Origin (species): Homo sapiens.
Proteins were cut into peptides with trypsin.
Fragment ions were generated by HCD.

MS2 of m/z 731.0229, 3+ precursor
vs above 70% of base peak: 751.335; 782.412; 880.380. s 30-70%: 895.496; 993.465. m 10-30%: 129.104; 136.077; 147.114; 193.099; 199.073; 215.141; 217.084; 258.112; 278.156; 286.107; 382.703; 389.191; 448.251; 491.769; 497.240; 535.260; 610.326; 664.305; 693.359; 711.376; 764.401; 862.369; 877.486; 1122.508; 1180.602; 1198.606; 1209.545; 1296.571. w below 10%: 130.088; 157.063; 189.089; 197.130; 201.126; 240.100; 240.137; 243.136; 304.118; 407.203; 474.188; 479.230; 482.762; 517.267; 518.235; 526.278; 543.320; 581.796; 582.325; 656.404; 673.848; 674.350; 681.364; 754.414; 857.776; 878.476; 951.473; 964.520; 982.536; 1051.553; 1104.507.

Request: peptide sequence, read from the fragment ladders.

Given a precursor m/z of 731.0229 and a charge of 3+, the neutral mass equals 2190.047 Da.

The y ladder begins at 19.018 (water plus a proton) and is read from the C-terminus:
y1 147.114: +128.096 = K
y2 278.156: +131.042 = M
y3 407.203: +129.047 = E
y4 535.260: +128.057 = Q
y5 664.305: +129.045 = E
y6 751.335: +87.030 = S
y7 880.380: +129.045 = E
y8 993.465: +113.085 = L/I
y9 1122.508: +129.043 = E
y10 1209.545: +87.037 = S
y11 1296.571: +87.026 = S
MH+ exceeds the last y ion by 894.48, corresponding to unidentified residues

Series: b; read from: N-terminus; start: a proton (1.007):
b(n) 240.100: +239.093 = unidentified residues
b(n) 497.240: +257.140 = a gap that fits E + K, or R + T (order open)
b(n) 610.326: +113.086 = L/I
b(n) 711.376: +101.050 = T
b(n) 782.412: +71.036 = A
b(n) 895.496: +113.084 = L/I
b(n) 982.536: +87.040 = S
b(n) 1198.606: +216.070 = a gap that fits D + T, or E + S (order open)

Together the steps give <239.093><257.140>LTALSSELESEQEMK, with each open stretch written as its mass. Any L could be I.

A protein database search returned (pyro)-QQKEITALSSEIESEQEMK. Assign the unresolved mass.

239.093: (pyro)-QQ, 239.091 by calculation
257.140: KE, 257.138 by calculation
Peptide mass: 2190.036 Da (calculated).

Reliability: 99%
Peaks accounted for:
147.114 y1
278.156 y2
407.203 y3
535.260 y4
664.305 y5
751.335 y6
880.380 y7
993.465 y8
1122.508 y9
1209.545 y10
1296.571 y11
240.100 b2
497.240 b4
610.326 b5
711.376 b6
782.412 b7
895.496 b8
448.251 b8++
982.536 b9
491.769 b9++
1198.606 b11
129.104 y1-H2O
130.088 y1-NH3
389.191 y3-H2O
518.235 y4-NH3
862.369 y7-H2O
1104.507 y9-H2O
479.230 b4-H2O
693.359 b6-H2O
764.401 b7-H2O
382.703 b7-H2O++
877.486 b8-H2O
878.476 b8-NH3
964.520 b9-H2O
482.762 b9-H2O++
1051.553 b10-H2O
526.278 b10-H2O++
1180.602 b11-H2O
754.414 a7
189.089 internal-SE-CO
197.130 internal-IT-H2O
199.073 internal-SE-H2O
201.126 internal-LS
215.141 internal-IT
217.084 internal-SE
243.136 internal-EI
258.112 internal-EQ
286.107 internal-SSE-H2O
304.118 internal-SSE
474.188 internal-ESEQ